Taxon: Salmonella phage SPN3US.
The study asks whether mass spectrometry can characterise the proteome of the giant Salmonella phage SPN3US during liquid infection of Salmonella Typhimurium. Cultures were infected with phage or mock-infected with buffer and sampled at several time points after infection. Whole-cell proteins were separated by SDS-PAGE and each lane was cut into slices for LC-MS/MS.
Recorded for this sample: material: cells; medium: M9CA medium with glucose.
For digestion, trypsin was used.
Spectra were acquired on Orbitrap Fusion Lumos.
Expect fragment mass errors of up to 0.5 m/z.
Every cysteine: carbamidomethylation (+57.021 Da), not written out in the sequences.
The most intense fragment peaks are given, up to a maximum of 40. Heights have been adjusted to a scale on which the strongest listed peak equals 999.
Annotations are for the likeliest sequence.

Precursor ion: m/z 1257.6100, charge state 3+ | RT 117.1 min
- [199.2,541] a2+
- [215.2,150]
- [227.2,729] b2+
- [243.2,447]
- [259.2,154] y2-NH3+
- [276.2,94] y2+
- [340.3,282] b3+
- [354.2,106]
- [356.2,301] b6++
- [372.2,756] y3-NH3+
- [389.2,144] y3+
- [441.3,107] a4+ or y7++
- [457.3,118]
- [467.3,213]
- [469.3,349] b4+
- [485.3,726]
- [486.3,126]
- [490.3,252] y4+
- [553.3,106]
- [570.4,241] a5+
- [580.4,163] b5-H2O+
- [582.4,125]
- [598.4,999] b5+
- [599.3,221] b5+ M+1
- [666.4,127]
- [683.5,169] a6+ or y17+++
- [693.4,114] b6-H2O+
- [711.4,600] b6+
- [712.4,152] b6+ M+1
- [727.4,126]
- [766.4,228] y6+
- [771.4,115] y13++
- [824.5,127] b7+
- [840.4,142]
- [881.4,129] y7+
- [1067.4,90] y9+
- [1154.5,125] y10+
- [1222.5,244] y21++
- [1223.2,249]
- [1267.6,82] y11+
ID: LIIEELLEDGSDPDALYTIEHHLSADDFETLEK
Estimated probability: 0.99
Modified residues: none; Molecular formula: C167H256N38O61; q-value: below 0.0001; Neutral mass: 3769.808 Da